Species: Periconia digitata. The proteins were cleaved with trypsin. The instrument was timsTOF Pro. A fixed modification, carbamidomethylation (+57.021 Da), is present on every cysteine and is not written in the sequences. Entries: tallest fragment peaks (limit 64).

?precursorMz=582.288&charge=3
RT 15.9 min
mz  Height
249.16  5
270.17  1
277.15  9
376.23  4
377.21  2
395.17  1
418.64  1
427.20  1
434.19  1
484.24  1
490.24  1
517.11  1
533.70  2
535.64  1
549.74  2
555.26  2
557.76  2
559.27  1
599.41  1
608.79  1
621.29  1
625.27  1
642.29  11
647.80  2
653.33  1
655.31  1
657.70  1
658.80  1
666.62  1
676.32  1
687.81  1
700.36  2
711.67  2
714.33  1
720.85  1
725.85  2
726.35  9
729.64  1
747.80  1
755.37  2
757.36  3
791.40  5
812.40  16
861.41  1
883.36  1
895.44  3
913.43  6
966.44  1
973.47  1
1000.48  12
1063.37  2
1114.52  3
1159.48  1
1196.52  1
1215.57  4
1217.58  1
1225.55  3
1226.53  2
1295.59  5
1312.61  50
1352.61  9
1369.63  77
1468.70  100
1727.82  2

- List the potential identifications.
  {"YLVGPTNSTGISQHDR": "99%"}

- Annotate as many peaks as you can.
  249.16 is a2 | 277.15 is b2 | 427.20 is y3 | 490.24 is y14^3+ | 555.26 is y4 | 557.76 is y10^2+ | 625.27 is y5-NH3 | 642.29 is y5 | 647.80 is y12-H2O^2+ | 676.32 is y13-H2O^2+ | 725.85 is y14-H2O^2+ | 726.35 is y14-NH3^2+ | 755.37 is y6 | 791.40 is y15^2+ | 812.40 is y7 | 895.44 is y8-H2O | 913.43 is y8 | 973.47 is b10-NH3 | 1000.48 is y9 | 1114.52 is y10 | 1215.57 is y11 | 1295.59 is y12-NH3 | 1312.61 is y12 | 1352.61 is y13-NH3 | 1369.63 is y13 | 1468.70 is y14